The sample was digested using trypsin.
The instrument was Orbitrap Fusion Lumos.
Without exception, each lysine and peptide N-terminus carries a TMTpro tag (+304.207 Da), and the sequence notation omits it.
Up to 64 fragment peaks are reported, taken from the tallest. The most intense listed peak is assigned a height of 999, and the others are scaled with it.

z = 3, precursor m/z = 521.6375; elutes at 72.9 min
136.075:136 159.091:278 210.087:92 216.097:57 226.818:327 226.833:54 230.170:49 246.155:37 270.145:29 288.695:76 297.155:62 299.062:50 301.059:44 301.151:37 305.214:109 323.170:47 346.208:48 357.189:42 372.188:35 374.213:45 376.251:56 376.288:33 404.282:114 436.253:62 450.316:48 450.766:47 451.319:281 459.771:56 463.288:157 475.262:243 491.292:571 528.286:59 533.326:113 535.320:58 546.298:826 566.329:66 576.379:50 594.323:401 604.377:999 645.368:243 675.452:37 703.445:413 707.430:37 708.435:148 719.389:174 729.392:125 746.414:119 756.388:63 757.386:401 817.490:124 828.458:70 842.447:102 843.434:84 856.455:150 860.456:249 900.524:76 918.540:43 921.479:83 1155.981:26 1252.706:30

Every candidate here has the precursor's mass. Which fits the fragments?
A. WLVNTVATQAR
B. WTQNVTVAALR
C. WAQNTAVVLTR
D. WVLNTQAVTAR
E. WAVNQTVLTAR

Candidate A.

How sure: 99%
Peak identities: 159.09 is imm. W, 216.10 is internal-NT, 246.16 is y2, 301.15 is internal-ATQ, 305.21 is cleaved tag, 357.19 is y3-NH3, 372.19 is internal-ATQA, 374.21 is y3, 475.26 is y4, 491.29 is b1, 528.29 is y5-H2O, 546.30 is y5, 576.38 is a2, 604.38 is b2, 645.37 is y6, 675.45 is a3, 703.45 is b3, 729.39 is y7-NH3, 746.41 is y7, 817.49 is b4, 842.45 is y8-H2O, 843.43 is y8-NH3, 860.46 is y8, 900.52 is b5-H2O, 918.54 is b5